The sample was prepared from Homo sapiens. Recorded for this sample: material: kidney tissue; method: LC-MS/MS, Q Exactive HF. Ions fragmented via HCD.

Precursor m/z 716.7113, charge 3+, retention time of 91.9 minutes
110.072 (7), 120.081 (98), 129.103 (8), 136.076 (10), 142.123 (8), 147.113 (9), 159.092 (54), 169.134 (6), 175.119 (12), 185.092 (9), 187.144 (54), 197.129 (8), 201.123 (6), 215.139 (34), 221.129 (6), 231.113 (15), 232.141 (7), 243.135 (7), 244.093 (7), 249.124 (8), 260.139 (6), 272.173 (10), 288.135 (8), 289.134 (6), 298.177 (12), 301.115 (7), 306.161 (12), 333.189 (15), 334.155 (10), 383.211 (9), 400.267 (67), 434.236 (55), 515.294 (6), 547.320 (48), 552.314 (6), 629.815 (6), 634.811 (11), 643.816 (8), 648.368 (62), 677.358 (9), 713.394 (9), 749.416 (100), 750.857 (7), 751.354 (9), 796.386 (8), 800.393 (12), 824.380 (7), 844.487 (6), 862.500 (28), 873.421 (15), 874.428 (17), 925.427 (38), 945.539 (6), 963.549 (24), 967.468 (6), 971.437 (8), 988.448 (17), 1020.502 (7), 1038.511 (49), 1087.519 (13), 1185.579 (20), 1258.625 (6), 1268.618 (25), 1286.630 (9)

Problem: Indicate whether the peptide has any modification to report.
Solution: No reportable modification.

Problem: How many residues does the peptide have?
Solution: A total of 19 residues.

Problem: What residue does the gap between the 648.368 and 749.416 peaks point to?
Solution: The step is 101.048; threonine (T) has residue mass 101.048 and matches it.

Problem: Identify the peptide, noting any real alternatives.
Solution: TLSLHEDELFTLTTLTTGR
P(correct): 99%

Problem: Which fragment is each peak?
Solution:
749.416  y7
120.081  F immonium
648.368  y6
434.236  y4
187.144  a2
1038.511  b9
547.320  y5
925.427  b8
215.139  b2
862.500  y8
1268.618  b11-H2O
963.549  y9
1185.579  b10
231.113  int(FT-H2O)
333.189  y3
175.119  y1
634.811  b11-H2O++
1286.630  b11
796.386  b7
197.129  b2-H2O
643.816  b11++
249.124  int(FT)
232.141  y2
1020.502  b9-H2O
110.072  H immonium
243.135  int(EL)
945.539  y9-H2O
844.487  y8-H2O
1258.625  a11
552.314  b5
201.123  int(LS)
221.129  int(FT-CO)

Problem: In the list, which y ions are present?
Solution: y1, y2, y3, y4, y5, y6, y7, y8 and y9.